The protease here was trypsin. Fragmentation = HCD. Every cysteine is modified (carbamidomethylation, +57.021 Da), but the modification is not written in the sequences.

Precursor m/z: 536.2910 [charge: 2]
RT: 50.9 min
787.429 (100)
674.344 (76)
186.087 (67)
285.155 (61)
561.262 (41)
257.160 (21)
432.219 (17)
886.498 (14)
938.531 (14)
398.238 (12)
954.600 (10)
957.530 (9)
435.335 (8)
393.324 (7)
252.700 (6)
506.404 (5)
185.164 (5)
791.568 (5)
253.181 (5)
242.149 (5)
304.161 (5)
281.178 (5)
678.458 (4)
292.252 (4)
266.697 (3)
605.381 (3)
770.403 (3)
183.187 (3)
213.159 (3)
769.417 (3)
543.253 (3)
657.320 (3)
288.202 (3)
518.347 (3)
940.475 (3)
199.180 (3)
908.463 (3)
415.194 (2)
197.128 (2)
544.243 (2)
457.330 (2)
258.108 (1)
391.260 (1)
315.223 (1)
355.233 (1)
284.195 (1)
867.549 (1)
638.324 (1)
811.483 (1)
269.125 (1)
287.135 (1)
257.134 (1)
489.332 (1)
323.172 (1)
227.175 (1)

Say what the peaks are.
304.161 [y2 +ER] | 432.219 [y3 +Q] | 561.262 [y4 +E] | 674.344 [y5 +L] | 787.429 [y6 +L] | 886.498 [y7 +V] | 957.530 [y8 +A] | 186.087 [b2 +(carb)-AA] | 285.155 [b3 +V] | 398.238 [b4 +L] | 287.135 [y2-NH3] | 415.194 [y3-NH3] | 543.253 [y4-H2O] | 657.320 [y5-NH3] | 769.417 [y6-H2O] | 770.403 [y6-NH3] | 257.160 [a3] | 185.164 [int. VL-CO] | 199.180 [int. LL-CO] | 213.159 [int. VL] | 227.175 [int. LL] | 258.108 [int. EQ] | 284.195 [int. AVL]

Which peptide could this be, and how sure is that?
* (carb)-AAVLLEQER: 0.99

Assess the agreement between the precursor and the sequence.
Taking 536.2933 as the calculated m/z, the error equals -4.3 ppm.

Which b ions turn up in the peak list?
b2, b3 and b4.